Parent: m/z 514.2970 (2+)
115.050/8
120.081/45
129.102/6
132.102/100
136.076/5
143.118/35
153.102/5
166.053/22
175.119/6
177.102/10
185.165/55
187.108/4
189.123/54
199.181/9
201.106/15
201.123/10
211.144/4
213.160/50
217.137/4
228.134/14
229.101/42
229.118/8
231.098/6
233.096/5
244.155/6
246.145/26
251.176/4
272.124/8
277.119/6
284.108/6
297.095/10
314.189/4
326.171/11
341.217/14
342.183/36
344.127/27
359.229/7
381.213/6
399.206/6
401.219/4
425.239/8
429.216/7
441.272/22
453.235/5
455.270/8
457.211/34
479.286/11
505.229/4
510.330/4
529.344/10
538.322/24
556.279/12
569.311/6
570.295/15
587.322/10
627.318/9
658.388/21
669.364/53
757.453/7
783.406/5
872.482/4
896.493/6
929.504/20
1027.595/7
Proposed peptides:
1. IVIDPMIGGL | very strong
Modified residues: none; Calculated monoisotopic mass: 1026.5784 Da; Error: +1.1 ppm; Explained intensity: 63%; Bond coverage: 7 of 9; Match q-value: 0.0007; Neutral mass: 1026.579 Da; Residues the ladder does not order: I1-V2, I3-D4
Annotated peaks:
115.050/8 <internal GG>
120.081/45 <?>
129.102/6 <?>
132.102/100 <y1>
136.076/5 <?>
143.118/35 <?>
153.102/5 <?>
166.053/22 <?>
175.119/6 <?>
177.102/10 <?>
185.165/55 <a2>
187.108/4 <?>
189.123/54 <y2>
199.181/9 <?>
201.106/15 <internal PM-CO>
201.123/10 <internal ID-CO>
211.144/4 <?>
213.160/50 <b2>
217.137/4 <?>
228.134/14 <y3-H2O>
229.101/42 <internal PM>
229.118/8 <internal ID>
231.098/6 <?>
233.096/5 <?>
244.155/6 <?>
246.145/26 <y3>
251.176/4 <?>
272.124/8 <?>
277.119/6 <?>
284.108/6 <?>
297.095/10 <?>
314.189/4 <?>
326.171/11 <internal IDP>
341.217/14 <y4-H2O>
342.183/36 <internal PMI>
344.127/27 <internal DPM>
359.229/7 <y4>
381.213/6 <?>
399.206/6 <internal PMIG>
401.219/4 <?>
425.239/8 <internal VIDP>
429.216/7 <?>
441.272/22 <b4>
453.235/5 <?>
455.270/8 <?>
457.211/34 <internal IDPM>
479.286/11 <?>
505.229/4 <?>
510.330/4 <a5>
529.344/10 <?>
538.322/24 <b5>
556.279/12 <?>
569.311/6 <?>
570.295/15 <?>
587.322/10 <y6>
627.318/9 <?>
658.388/21 <?>
669.364/53 <b6>
757.453/7 <?>
783.406/5 <?>
872.482/4 <?>
896.493/6 <b9>
929.504/20 <?>
1027.595/7 <?>

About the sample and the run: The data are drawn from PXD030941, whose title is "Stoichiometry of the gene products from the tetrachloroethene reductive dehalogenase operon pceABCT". The protein sample was treated with trypsin for digestion. The measurements were made on Orbitrap Exploris 480.